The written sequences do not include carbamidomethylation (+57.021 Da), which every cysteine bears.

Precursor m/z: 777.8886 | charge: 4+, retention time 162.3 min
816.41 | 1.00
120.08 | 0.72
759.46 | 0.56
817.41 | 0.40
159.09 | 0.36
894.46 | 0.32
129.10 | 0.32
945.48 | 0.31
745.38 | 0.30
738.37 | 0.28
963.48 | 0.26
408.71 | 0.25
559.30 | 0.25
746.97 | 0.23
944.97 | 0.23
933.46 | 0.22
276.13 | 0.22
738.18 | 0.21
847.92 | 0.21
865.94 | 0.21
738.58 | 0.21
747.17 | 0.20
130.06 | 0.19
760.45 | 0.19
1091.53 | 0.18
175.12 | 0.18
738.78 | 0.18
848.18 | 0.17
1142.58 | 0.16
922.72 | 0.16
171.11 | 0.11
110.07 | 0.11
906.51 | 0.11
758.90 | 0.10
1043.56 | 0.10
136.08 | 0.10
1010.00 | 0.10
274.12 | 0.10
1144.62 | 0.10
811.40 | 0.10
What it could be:
1. HPPVQWAFQETGVDSAVDTHFPAGIFVR - confident, 99%
Modified residues: none
Molecular formula: C144H206N38O40
Calculated mass: 3107.5254 Da
Error: -0.0 ppm
Backbone bonds with an ion: 14 of 27
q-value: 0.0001
Order taken from the database: H1-Q5, V13-D14, S15-D18, P22-V27
Annotated peaks: 110.07 is imm. H, 120.08 is imm. F, 159.09 is imm. W, 171.11 is int. AV, 175.12 is y1, 276.13 is int. FQ, 408.71 is b7++, 559.30 is b5, 745.38 is b6, 758.90 is y14++, 759.46 is y7, 816.41 is b7, 865.94 is y16++, 894.46 is y17++, 906.51 is y8, 944.97 is y18++, 945.48 is b8-H2O, 963.48 is b8, 1043.56 is y9, 1091.53 is b9, 1144.62 is y10

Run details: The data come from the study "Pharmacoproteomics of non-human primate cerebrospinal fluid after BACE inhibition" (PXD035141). Taxonomy: Macaca mulatta. Conditions of this sample: material: cerebrospinal fluid. Peptides were produced with trypsin as the protease. Instrument = Q Exactive; fragmentation = HCD.